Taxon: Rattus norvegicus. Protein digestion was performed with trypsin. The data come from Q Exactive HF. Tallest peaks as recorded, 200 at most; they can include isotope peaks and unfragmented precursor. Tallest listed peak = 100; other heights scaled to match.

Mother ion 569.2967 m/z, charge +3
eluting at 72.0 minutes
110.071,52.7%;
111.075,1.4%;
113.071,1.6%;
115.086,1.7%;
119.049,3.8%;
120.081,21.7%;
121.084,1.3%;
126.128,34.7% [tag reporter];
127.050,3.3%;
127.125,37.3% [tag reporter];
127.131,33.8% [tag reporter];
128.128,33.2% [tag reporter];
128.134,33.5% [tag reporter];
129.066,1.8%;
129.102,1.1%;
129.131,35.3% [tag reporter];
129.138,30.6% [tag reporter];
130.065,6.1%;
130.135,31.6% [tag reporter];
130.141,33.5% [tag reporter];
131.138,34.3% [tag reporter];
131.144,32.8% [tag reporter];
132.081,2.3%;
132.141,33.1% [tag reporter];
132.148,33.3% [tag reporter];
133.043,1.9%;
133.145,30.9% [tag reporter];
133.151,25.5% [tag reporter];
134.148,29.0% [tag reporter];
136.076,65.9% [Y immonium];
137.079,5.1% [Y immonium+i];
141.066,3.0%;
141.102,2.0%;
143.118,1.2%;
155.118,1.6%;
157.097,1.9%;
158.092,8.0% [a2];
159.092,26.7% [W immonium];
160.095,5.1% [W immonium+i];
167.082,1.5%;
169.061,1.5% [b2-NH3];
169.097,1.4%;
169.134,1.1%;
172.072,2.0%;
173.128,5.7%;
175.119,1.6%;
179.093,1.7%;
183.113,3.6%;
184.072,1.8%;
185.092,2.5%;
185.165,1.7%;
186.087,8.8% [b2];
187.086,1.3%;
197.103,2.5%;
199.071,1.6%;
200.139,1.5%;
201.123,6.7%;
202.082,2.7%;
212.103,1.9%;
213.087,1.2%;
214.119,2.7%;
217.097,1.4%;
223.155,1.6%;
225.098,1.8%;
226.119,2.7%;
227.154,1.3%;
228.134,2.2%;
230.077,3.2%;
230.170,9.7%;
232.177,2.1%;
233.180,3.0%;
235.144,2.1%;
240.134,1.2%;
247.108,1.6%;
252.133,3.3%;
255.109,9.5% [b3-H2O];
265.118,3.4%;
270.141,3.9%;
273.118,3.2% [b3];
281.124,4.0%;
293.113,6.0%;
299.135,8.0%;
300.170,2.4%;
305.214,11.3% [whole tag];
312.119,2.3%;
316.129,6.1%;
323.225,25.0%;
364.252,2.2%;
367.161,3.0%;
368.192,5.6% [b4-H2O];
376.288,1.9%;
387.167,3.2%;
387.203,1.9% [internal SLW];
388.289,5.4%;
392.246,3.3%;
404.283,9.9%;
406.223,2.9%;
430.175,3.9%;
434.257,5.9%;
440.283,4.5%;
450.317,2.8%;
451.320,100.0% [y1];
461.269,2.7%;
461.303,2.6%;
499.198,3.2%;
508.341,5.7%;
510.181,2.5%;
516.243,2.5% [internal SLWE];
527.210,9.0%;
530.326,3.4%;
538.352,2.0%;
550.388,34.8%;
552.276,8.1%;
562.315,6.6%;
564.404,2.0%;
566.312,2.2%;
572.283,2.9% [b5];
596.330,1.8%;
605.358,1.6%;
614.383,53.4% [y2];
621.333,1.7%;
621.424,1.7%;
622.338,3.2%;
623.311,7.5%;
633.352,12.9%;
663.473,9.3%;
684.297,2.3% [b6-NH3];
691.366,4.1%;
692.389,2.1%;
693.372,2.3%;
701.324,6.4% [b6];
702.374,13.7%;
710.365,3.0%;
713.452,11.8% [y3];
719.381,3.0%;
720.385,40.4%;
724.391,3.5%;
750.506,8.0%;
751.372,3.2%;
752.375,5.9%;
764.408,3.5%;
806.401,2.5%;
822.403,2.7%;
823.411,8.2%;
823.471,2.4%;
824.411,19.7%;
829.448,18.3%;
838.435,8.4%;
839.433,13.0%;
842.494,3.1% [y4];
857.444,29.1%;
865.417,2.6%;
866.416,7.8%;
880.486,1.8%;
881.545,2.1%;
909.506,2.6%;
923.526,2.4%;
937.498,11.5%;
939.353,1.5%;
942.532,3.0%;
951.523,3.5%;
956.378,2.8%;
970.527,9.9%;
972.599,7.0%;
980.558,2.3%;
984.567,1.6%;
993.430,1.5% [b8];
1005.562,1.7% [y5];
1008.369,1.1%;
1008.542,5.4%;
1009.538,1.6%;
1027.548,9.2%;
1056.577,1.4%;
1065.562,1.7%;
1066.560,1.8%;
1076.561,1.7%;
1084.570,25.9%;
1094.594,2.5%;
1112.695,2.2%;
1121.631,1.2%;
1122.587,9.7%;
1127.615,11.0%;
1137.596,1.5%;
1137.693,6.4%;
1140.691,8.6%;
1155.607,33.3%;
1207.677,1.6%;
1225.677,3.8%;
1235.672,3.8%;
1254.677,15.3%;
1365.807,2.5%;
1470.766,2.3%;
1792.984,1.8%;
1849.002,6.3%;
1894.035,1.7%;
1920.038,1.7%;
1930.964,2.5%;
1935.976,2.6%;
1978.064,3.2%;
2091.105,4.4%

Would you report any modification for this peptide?
Yes. What should be reported: a TMTpro tag on K11.

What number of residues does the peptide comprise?
Residues: 11.

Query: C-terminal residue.
That is lysine (K).

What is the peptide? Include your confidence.
NASLWEYEVYK[TMTpro] [0.99]

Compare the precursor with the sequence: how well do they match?
Expected m/z 569.2967; deviation -0.1 ppm.

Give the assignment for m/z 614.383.
The peak at m/z 614.383 is y2: the last 2 residues (YK), charge 1+.

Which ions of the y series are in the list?
y1, y2, y3, y4 and y5.

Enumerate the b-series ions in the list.
b2, b3, b5, b6 and b8.